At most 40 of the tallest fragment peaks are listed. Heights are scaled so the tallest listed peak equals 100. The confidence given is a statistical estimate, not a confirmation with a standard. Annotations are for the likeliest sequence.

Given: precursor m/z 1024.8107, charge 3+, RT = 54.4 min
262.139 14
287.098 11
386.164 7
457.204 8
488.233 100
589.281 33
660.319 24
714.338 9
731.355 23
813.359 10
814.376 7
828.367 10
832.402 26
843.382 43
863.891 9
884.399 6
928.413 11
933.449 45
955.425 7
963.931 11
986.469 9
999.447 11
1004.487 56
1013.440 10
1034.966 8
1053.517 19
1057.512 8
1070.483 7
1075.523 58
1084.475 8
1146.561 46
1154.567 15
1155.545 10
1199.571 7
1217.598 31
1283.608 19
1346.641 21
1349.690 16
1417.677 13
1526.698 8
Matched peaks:
262.139	y2
287.098	b3
386.164	b4
457.204	b5
488.233	y4
589.281	y5
660.319	y6
714.338	b7
731.355	y7
828.367	b16²⁺
832.402	y8
843.382	b8
863.891	b17²⁺
928.413	b18²⁺
933.449	y9
963.931	b19²⁺
986.469	y10-H2O
999.447	b20²⁺
1004.487	y10
1034.966	b21²⁺
1053.517	b10
1057.512	y11-H2O
1070.483	b22²⁺
1075.523	y11
1146.561	y12
1154.567	b11
1217.598	y13
1283.608	b12
1346.641	y14
1417.677	y15
1526.698	b15
Rank 1: NGDVAKEEPLTEGGEEAEAAAATTAATPEDK
Probability: 0.99
Formula: C126H202N34O55
Theoretical neutral mass: 3071.4055 Da
Precursor error: +1.6 ppm
Matched intensity: 90%
Cleavages seen: 22 of 30
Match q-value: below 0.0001
Protein: Uncharacterized protein (100119412, A0A7M7G403)
Observed mass: 3071.410 Da
Order taken from the database: N1-D3, K6-E7, P9-L10, G13-E15, P28-E29, D30-K31

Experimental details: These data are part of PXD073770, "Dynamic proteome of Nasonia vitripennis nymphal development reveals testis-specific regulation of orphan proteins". This one is from Nasonia vitripennis. Digested with trypsin. Instrument | Q Exactive HF.